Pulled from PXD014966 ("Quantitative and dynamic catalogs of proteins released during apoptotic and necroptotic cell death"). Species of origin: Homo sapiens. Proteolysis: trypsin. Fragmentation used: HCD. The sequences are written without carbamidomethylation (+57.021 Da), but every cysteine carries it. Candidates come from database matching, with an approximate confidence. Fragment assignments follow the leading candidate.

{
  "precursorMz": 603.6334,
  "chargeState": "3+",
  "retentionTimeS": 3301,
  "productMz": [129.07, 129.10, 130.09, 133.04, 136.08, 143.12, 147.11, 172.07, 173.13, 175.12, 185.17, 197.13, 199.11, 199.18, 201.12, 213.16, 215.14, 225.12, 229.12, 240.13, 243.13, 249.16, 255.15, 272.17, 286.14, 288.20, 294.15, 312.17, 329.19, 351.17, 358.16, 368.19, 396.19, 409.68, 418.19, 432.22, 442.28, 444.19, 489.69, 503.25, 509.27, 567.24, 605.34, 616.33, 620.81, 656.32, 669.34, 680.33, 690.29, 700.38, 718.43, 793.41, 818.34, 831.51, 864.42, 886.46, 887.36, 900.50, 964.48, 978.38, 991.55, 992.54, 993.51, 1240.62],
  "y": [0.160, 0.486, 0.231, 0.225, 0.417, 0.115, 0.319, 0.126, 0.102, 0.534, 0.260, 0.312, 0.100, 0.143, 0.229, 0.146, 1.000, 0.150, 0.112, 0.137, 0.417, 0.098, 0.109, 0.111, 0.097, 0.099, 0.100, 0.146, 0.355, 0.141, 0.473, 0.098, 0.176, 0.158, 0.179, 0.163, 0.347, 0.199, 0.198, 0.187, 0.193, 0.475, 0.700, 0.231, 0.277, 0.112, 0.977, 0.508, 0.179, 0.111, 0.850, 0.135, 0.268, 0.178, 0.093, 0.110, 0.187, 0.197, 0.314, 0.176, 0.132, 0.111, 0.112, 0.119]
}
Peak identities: y6 718.43; y5 605.34; y1 175.12; y11-H2O 2+ 680.33; Imm-Y 136.08; y3 329.19; y4 442.28; b6 818.34; Imm-C(cam) 133.04; b7 2+ 489.69; b5 690.29; y7 831.51; b7 978.38; b6 2+ 409.68; y3-NH3 312.17; y8 991.55; y2 272.17; y2-NH3 255.15
Candidates:
1. M[Oxidation]QREEQCILYLGPR [very strong]
Elemental formula: C76H125N23O24S2
Mass error: +4.1 ppm
Share of listed intensity explained: 35%
Backbone bonds with an ion: 9 of 13
Taxon: Homo sapiens